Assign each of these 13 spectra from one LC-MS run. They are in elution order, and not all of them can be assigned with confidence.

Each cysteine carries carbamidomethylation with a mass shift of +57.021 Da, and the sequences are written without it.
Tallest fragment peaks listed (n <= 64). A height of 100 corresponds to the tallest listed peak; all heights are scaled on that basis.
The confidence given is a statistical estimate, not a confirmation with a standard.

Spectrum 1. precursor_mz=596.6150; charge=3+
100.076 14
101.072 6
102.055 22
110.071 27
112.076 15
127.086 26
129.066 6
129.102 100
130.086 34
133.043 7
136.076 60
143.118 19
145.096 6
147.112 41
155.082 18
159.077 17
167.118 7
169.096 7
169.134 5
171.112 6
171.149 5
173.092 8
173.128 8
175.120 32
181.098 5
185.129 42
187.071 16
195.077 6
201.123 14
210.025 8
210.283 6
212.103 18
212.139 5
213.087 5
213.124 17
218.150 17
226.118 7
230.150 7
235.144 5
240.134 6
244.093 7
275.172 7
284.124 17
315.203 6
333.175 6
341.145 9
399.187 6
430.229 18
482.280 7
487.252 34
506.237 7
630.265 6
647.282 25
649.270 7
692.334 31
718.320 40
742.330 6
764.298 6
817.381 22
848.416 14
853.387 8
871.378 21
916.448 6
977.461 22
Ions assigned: 129.102 = y1-H2O, 147.112 = y1, 718.320 = y7, 487.252 = y5, 130.086 = y1-NH3, 647.282 = y6, 102.055 = imm E, 817.381 = y8, 871.378 = b8, 212.103 = internal GPG, 430.229 = y4, 213.124 = b2-NH3, 284.124 = internal PGE, 341.145 = internal PNE, 173.092 = b3++, 133.043 = imm C(cam), 230.150 = b2, 742.330 = b7, 916.448 = y9, 630.265 = y6-NH3, 333.175 = y3, 212.139 = b2-H2O
Putative peptide: TKDPNEGEVVACGPGEK at M+1 (confident)

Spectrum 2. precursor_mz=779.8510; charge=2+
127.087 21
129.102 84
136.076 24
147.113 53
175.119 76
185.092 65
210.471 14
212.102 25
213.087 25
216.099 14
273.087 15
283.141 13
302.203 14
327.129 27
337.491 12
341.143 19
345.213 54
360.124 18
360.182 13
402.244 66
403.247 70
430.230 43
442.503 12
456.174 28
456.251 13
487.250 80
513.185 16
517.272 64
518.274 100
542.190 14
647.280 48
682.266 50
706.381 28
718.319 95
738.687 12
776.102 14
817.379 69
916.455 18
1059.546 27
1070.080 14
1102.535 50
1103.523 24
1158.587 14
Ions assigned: 718.319 = y7, 129.102 = y1-H2O, 487.250 = y5, 817.379 = y8, 185.092 = a2, 147.113 = y1, 647.280 = y6, 430.230 = y4, 456.174 = b4, 327.129 = b3, 213.087 = b2, 212.102 = internal GPG, 341.143 = internal PNE, 916.455 = y9
Putative peptide: DPNEGEVVACGPGEK at M+1 (confident)

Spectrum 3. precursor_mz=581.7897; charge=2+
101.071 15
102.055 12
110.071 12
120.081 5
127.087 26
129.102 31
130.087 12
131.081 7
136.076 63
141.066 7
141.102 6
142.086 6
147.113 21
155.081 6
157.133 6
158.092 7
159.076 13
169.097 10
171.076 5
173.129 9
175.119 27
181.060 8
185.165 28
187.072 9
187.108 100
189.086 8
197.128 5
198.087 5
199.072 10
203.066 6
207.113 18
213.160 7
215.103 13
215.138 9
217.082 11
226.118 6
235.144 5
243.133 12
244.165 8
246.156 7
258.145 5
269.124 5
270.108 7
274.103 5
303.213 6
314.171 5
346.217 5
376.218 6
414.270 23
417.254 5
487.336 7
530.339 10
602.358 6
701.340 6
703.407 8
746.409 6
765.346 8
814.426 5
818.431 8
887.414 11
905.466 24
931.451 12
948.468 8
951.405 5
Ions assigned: 187.108 = a2, 175.119 = y1, 215.103 = b2, 931.451 = y8-NH3, 530.339 = y4, 948.468 = y8, 246.156 = y2, 158.092 = y1-NH3, 746.409 = y6, 417.254 = y3
Putative peptide: DVSDTDLK[Carbamyl]AR (tentative); alternatively [Carbamyl]-DVSDTDLKAR (doubtful)
The site of the modification is ambiguous.

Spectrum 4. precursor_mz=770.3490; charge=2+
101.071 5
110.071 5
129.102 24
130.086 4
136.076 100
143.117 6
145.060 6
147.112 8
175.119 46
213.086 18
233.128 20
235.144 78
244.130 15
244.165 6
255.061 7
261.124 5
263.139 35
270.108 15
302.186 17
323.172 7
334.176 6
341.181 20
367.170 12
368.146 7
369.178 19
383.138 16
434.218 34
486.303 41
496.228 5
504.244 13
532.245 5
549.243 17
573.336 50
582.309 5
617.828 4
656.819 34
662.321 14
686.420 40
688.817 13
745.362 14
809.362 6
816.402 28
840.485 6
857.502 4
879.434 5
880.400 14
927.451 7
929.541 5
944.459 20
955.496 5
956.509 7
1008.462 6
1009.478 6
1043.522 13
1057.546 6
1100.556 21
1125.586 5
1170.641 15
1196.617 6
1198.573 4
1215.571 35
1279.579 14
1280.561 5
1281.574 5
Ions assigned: 136.076 = imm Y, 175.119 = y1, 1215.571 = y11-CH4SO, 656.819 = y12-CH4SO++, 434.218 = y3, 816.402 = y7-CH4SO, 1100.556 = y10-CH4SO, 944.459 = y8-CH4SO, 233.128 = a2, 369.178 = internal PN[Deamidated]GV, 549.243 = y4, 270.108 = internal PN[Deamidated]G, 1279.579 = y11, 662.321 = y5, 745.362 = y6-CH4SO, 880.400 = y7, 504.244 = a5, 688.817 = y12++, 927.451 = b9-CH4SO, 809.362 = y6, 1008.462 = y8, 496.228 = y8-NH3++, 261.124 = b2, 532.245 = b5, 101.071 = imm Q
Putative peptide: YPN[Deamidated]GVQAM[Oxidation]IDVCR (confident)

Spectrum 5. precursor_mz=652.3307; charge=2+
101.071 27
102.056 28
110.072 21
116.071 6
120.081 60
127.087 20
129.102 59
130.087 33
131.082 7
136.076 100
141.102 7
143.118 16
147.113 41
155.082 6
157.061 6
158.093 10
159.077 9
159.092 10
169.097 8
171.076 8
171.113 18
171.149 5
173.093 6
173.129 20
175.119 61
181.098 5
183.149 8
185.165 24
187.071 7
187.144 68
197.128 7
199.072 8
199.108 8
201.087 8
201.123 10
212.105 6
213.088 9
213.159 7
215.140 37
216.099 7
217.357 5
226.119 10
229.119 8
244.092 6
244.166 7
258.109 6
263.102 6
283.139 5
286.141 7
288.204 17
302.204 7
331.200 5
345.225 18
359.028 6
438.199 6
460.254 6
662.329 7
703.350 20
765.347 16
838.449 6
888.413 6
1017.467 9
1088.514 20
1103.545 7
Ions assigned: 187.144 = a2, 175.119 = y1, 215.140 = b2, 102.056 = imm E, 703.350 = y6, 1088.514 = y10, 345.225 = y3, 158.093 = y1-NH3, 159.092 = imm W, 1017.467 = y9, 197.128 = b2-H2O, 286.141 = internal DAV, 460.254 = y4
Putative peptide: TLAENAGWDAVR at M+1 (confident)

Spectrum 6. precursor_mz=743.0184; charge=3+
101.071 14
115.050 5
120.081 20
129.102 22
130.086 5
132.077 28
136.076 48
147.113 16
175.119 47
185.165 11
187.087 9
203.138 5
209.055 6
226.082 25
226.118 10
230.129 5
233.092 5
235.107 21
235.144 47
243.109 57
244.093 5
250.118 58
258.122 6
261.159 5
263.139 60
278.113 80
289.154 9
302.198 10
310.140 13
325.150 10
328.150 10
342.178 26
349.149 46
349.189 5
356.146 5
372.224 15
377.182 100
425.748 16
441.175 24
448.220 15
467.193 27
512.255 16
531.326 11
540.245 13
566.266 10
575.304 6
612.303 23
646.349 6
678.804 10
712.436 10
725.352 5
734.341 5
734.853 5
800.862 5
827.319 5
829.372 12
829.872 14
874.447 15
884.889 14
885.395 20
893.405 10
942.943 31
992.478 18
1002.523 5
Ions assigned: 243.109 = b2, 136.076 = imm Y, 175.119 = y1, 942.943 = y16++, 342.178 = b3, 226.082 = b2-NH3, 612.303 = y10++, 885.395 = y15-NH3++ isotope, 120.081 = imm F, 992.478 = y17++, 425.748 = y7++, 884.889 = y15-NH3++, 829.872 = y14++ isotope, 101.071 = imm Q, 829.372 = y14++, 531.326 = y5, 325.150 = b3-NH3, 893.405 = y15++, 800.862 = y13++, 734.341 = y12-H2O++
Putative peptide: NQVVQGDFDEEDRYSGVIR at M+1 (confident)

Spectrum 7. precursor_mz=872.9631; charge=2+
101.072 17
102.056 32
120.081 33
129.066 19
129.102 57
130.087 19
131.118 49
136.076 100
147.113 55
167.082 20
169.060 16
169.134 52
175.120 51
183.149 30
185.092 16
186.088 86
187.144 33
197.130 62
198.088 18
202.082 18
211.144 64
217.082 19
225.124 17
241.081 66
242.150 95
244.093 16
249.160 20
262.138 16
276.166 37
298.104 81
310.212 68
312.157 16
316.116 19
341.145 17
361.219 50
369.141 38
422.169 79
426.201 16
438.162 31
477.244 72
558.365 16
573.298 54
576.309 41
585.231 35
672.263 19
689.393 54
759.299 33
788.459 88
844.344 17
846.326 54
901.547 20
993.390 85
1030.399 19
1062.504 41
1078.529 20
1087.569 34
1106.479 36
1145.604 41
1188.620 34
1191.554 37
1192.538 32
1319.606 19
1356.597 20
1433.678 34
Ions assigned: 242.150 = b2, 129.102 = y1-H2O, 147.113 = y1, 1087.569 = y10, 1188.620 = y11, 130.087 = y1-NH3, 225.124 = b2-NH3, 101.072 = imm Q, 426.201 = b4-NH3, 558.365 = y5, 312.157 = b3-NH3
Putative peptide: LQSNLTATQNDLNALK at M+1 (leaning); alternatively LQSN[Deamidated]LTATQNDLNALK (doubtful)
Either deamidation, or the instrument picked a heavier isotope.

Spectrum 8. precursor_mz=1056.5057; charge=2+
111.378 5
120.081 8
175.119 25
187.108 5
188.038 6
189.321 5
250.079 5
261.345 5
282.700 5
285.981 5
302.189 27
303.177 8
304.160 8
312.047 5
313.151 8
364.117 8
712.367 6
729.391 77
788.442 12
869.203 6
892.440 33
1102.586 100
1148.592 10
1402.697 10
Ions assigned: 1102.586 = y10, 729.391 = y7, 892.440 = y8, 175.119 = y1, 313.151 = b4-H2O, 304.160 = y2, 364.117 = internal M[Oxidation]TD, 712.367 = y7-NH3, 187.108 = internal SV
Putative peptide: GSSVDSLM[Oxidation]TDPIYPGTAVER at M+1 (fairly confident)

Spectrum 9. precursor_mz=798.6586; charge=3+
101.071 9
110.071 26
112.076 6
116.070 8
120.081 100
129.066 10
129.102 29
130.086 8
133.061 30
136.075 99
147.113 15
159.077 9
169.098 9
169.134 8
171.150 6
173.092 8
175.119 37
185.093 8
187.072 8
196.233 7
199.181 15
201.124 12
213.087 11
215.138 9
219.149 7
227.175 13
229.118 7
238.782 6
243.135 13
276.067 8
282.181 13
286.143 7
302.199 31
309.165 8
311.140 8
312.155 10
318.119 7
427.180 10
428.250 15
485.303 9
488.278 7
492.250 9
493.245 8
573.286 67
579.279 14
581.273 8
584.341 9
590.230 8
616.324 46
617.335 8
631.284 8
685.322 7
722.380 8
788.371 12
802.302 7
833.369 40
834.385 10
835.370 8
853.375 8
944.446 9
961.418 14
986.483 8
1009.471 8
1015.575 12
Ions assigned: 120.081 = imm F, 136.075 = imm Y, 616.324 = y5, 833.369 = y7, 175.119 = y1, 110.071 = imm H, 961.418 = y8, 282.181 = internal PAL, 101.071 = imm Q, 276.067 = b2, 318.119 = y2-NH3
Putative peptide: DCGSYYHECFLQGCPALCR at M+1 (tentative)

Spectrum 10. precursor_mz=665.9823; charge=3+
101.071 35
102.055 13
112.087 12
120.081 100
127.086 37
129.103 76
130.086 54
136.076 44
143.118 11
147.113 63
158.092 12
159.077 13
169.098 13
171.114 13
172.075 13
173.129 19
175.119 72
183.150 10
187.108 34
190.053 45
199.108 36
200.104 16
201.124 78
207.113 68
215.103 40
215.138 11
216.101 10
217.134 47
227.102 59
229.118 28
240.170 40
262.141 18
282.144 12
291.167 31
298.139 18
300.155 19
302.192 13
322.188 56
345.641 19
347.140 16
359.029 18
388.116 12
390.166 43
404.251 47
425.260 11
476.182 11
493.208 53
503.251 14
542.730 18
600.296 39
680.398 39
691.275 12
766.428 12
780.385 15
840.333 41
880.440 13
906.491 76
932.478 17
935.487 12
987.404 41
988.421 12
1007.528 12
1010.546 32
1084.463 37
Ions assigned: 120.081 = imm F, 201.124 = a2, 129.103 = y1-H2O, 147.113 = y1, 130.086 = y1-NH3, 840.333 = y7, 987.404 = y8, 600.296 = b5, 1084.463 = y9, 229.118 = b2, 542.730 = y9++, 262.141 = y2, 780.385 = b7-H2O, 102.055 = imm E
Putative peptide: DLNKEPTIPFDDNSFDK at M+1 (fairly confident)

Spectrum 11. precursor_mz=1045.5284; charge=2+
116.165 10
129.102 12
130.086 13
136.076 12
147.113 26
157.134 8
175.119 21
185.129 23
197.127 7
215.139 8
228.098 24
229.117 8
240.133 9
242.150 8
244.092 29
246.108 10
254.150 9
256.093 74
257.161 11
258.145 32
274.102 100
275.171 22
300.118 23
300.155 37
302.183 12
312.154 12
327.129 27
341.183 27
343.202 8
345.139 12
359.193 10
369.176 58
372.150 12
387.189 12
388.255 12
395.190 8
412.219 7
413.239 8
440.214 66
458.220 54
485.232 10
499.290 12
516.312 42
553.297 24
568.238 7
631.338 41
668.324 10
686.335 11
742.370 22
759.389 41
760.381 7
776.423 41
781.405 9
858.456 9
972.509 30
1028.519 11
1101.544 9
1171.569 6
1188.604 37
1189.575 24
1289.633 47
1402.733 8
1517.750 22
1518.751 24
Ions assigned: 274.102 = b3, 256.093 = b3-H2O, 440.214 = b5-H2O, 369.176 = b4-H2O, 458.220 = b5, 1289.633 = y11, 516.312 = y4, 759.389 = y6, 631.338 = y5, 300.155 = internal ALD, 258.145 = y2-NH3, 972.509 = y8, 244.092 = internal EN, 147.113 = y1, 1518.751 = y13 isotope, 553.297 = b6-H2O, 185.129 = internal IA, 742.370 = y6-NH3, 275.171 = y2, 1517.750 = y13, 130.086 = y1-NH3, 499.290 = y4-NH3, 388.255 = y3, 387.189 = b4, 372.150 = internal QDQ, 129.102 = y1-H2O, 257.161 = y2-H2O, 686.335 = b7, 668.324 = b7-H2O, 246.108 = a3, 359.193 = a4, 485.232 = internal QDQI, 1101.544 = y9, 858.456 = y7, 781.405 = b8-H2O, 157.134 = internal IA-CO, 413.239 = internal IALD, 229.117 = internal LD, 215.139 = internal TI, 242.150 = internal QI, 197.127 = internal TI-H2O, 1171.569 = y10-NH3
Putative peptide: DGTIALDLTSENVQDQIQK at M+2 (confident)

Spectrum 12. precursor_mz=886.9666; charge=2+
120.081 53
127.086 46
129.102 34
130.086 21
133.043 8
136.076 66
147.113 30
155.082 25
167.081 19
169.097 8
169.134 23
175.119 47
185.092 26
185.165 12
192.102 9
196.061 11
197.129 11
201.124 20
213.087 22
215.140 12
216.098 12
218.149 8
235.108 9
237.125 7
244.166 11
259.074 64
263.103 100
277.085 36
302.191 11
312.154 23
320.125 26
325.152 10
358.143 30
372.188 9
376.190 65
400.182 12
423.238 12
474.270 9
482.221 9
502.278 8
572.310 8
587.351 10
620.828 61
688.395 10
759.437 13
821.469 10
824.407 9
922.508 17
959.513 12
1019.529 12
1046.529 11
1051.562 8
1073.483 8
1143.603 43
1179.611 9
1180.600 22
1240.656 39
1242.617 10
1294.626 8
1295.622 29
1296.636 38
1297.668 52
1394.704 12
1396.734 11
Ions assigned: 263.103 = b2, 376.190 = b3, 620.828 = y13++, 120.081 = imm F, 1297.668 = y14, 127.086 = internal GP-CO, 1143.603 = y12, 1240.656 = y13, 129.102 = y1-H2O, 147.113 = y1, 185.092 = internal PS, 155.082 = internal GP, 130.086 = y1-NH3, 201.124 = y2-NH3, 167.081 = internal PS-H2O, 759.437 = y8, 959.513 = y10, 1394.704 = b14-H2O, 215.140 = internal TL, 1046.529 = y11, 197.129 = internal TL-H2O, 1396.734 = y15, 688.395 = y7, 587.351 = y6, 235.108 = a2, 474.270 = y5, 572.310 = y12++, 218.149 = y2
Putative peptide: FDLVGPPSAEATLNAAAK at M+1 (confident)

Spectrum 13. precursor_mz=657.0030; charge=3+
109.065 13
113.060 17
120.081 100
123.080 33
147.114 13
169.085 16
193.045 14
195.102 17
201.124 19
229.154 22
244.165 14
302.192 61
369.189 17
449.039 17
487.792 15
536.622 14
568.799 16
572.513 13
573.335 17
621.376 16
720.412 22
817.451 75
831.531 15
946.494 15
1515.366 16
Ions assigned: 120.081 = imm F, 817.451 = y7, 720.412 = y6, 573.335 = y5, 946.494 = y8
Putative peptide: KEDLQM[Oxidation]LFEPFGELVR at M+2 (fairly confident)

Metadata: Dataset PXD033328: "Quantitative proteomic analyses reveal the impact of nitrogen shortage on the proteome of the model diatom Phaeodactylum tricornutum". Derived from Phaeodactylum tricornutum. Recorded for this sample: strain: Pt1 CCMP2561; material: cells; time: 7 days. Proteins were digested with trypsin. Fragmentation: HCD; instrument: Q Exactive HF.